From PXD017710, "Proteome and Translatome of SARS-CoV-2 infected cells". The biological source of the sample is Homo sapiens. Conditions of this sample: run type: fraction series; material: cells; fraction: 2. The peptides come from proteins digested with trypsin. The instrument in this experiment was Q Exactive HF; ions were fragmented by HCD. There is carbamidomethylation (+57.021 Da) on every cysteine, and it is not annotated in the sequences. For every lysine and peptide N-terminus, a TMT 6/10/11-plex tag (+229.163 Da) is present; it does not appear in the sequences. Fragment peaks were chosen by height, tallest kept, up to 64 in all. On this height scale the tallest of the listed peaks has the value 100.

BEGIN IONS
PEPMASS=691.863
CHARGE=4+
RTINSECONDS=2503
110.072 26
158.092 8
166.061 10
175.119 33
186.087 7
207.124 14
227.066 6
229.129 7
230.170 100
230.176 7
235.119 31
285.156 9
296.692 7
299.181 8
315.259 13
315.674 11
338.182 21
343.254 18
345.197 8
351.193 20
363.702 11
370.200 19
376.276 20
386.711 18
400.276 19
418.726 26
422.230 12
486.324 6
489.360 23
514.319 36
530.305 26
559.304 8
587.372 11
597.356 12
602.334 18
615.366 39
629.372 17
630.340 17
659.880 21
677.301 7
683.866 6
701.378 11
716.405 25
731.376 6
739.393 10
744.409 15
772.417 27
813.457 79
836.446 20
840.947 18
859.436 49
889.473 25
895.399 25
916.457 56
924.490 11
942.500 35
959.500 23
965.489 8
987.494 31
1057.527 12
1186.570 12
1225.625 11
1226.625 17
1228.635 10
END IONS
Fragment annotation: 175.119 [y1]; 530.305 [y5]; 629.372 [y6]; 716.405 [y7]; 813.457 [y8]; 942.500 [y9]; 1057.527 [y10]; 1186.570 [y11]; 772.417 [y12(2+)]; 840.947 [y13(2+)]; 889.473 [y14(2+)]; 343.254 [b1]; 400.276 [b2]; 514.319 [b3]; 615.366 [b4]; 744.409 [b5]; 859.436 [b6]; 916.457 [b7]; 987.494 [b8]; 158.092 [y1-NH3]; 229.129 [y2-NH3]; 924.490 [y9-H2O]; 597.356 [b4-H2O]; 315.259 [a1]; 486.324 [a3]; 587.372 [a4]; 959.500 [a8]; 186.087 [int(GQ)]; 207.124 [int(PH-CO)]; 235.119 [int(PH)]; 285.156 [int(VGQ)]; 602.334 [int(KED)]; 731.376 [int(KEDE)]; 739.393 [int(HKED)]; 836.446 [int(PHKED)]; 965.489 [int(PHKEDE)]; 110.072 [immonium H]; 230.170 [tag ion]
Possible peptides:
1. IGNTEDGAPHKEDEPSVGQVAR	99%
Mods: only the fixed ones; Theoretical neutral mass: 2763.4193 Da; Explained intensity: 72%; Observed mass: 2763.423 Da; Order not fixed by the main ion series: G18-A21